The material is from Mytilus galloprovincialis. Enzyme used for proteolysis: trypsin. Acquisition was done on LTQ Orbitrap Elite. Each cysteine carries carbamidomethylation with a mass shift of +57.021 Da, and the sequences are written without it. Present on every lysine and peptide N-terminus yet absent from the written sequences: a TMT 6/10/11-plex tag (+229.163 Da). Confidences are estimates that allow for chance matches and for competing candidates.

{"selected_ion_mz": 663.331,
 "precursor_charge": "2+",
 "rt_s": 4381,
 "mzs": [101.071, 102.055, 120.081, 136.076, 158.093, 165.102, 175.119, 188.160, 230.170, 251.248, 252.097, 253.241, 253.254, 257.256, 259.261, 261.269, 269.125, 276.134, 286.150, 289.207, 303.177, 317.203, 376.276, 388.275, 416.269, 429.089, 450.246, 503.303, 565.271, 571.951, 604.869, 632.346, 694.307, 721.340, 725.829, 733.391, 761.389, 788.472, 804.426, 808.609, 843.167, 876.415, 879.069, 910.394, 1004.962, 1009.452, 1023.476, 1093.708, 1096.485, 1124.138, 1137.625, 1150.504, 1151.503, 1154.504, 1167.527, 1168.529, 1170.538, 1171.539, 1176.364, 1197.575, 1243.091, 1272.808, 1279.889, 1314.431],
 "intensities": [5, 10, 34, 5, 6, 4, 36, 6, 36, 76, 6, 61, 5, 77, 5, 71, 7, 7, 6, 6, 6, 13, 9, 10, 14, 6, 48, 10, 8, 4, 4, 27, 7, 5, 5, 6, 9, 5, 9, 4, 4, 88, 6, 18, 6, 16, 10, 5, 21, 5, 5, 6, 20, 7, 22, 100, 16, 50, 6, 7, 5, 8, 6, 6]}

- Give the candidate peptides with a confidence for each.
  {"SVSEEDFQR": "99%"}

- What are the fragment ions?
  876.415 b6 | 450.246 y3 | 175.119 y1 | 230.170 tag ion | 120.081 Imm-F | 632.346 b4 | 910.394 y7 | 1009.452 y8 | 416.269 b2 | 317.203 b1 | 503.303 b3 | 1023.476 b7 | 102.055 Imm-E | 388.275 a2 | 761.389 b5 | 565.271 y4 | 694.307 y5 | 303.177 y2 | 289.207 a1 | 733.391 a5 | 286.150 y2-NH3 | 158.093 y1-NH3 | 101.071 Imm-Q